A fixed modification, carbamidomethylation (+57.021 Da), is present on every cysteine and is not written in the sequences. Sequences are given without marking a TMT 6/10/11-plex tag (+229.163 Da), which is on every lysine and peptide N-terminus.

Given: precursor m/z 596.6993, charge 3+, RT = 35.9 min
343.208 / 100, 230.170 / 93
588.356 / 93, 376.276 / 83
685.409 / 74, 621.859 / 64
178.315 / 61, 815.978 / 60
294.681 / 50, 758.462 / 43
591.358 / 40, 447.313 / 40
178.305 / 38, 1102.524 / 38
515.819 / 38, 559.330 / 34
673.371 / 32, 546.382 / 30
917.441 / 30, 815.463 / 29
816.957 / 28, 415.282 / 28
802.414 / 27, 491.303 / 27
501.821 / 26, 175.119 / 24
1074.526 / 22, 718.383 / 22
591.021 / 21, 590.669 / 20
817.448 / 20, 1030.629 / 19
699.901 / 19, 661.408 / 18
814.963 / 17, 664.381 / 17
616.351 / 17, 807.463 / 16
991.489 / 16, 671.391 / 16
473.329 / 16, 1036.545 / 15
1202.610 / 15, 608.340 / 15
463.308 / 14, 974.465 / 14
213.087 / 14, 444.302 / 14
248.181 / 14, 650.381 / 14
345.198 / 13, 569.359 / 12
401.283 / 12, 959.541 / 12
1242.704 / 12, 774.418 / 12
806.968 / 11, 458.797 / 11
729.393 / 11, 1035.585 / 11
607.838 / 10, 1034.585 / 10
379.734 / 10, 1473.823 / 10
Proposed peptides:
#1 KLESNPDVAK 0.99
Modifications: only the fixed ones
Chemical formula: C71[13C]12H141N16[15N]3O23
Precursor error: -0.0 ppm
Matched intensity: 32%
Bond coverage: 7 of 9
Stretches of unproven order: K1-E3
Ions assigned: 230.170 is cleaved tag | 376.276 is y1 | 379.734 is y5(2+) | 415.282 is b3(2+) | 447.313 is y2 | 458.797 is b4(2+) | 515.819 is b5(2+) | 546.382 is y3 | 591.021 is precursor-NH3(3+) | 591.358 is precursor-NH3(3+) iso1 | 621.859 is b7(2+) | 661.408 is y4 | 671.391 is b8(2+) | 758.462 is y5 | 959.541 is y7 | 1030.629 is b5 | 1242.704 is b7
Likely interfering peptide: TLDGGEDGQPPDK (3+, m/z 596.31): 444.302 is b2 | 491.303 is y2 | 559.330 is b3 | 588.356 is y3 | 616.351 is b4 | 673.371 is b5 | 685.409 is y4 | 802.414 is b6 | 917.441 is b7 | 974.465 is b8 | 1102.524 is b9

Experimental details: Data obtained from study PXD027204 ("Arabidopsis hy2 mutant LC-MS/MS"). Source organism: Arabidopsis thaliana. Sample conditions: strain: Col-4; material: seedlings; genotype: wild type; medium: half-strength Murashige and Skoog, 1% sucrose, agar; fraction: 5. Protein digestion was performed with trypsin. The mass spectrometer used was Orbitrap Fusion Lumos, with HCD as the fragmentation method.